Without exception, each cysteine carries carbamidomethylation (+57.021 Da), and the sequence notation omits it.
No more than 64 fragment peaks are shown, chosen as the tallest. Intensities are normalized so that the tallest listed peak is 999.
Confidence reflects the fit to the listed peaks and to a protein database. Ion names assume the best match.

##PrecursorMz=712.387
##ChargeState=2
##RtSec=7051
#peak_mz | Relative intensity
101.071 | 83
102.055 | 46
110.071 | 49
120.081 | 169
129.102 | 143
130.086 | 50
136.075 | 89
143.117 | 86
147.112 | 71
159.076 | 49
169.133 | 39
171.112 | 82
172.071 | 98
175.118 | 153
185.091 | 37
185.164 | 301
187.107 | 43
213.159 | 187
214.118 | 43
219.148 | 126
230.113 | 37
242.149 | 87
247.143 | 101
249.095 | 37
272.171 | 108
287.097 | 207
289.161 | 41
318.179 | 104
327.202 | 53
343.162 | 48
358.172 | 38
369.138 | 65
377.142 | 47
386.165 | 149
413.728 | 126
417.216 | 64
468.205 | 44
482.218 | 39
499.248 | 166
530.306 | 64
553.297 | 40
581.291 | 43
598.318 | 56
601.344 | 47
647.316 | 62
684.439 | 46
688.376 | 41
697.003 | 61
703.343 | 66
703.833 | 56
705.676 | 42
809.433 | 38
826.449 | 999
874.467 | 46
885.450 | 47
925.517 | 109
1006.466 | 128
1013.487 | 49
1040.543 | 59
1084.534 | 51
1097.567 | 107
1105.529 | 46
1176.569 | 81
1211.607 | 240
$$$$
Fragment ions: 175.12 [y1 +R]; 289.16 [y2 +N]; 417.22 [y3 +Q]; 530.31 [y4 +L]; 601.34 [y5 +A]; 826.45 [y7 +PQ]; 413.73 [y7^2+]; 925.52 [y8 +V]; 1040.54 [y9 +D]; 1097.57 [y10 +G]; 1211.61 [y11 +N]; 213.16 [b2 +IV]; 327.20 [b3 +N]; 499.25 [b5 +GD]; 598.32 [b6 +V]; 482.22 [b5-NH3]; 581.29 [b6-NH3]; 185.16 [a2]; 172.07 [internal-NG]; 214.12 [internal-VN]; 242.15 [internal-LQ]; 287.10 [internal-NGD]; 386.17 [internal-VNGD]; 101.07 [imm. Q]
Top candidate: IVNGDVPQALQNR
P(correct): 0.99
Elemental formula: C60H102N20O20; Monoisotopic mass: 1422.7579 Da; Explained intensity: 57%; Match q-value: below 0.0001; Observed mass: 1422.759 Da; Residues the ladder does not order: I1-V2, P7-Q8

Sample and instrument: Recorded for this sample: organism: Synechococcus; treatment: cyanophage infection. The proteins were cleaved with trypsin. Fragmentation: HCD; instrument: Q Exactive.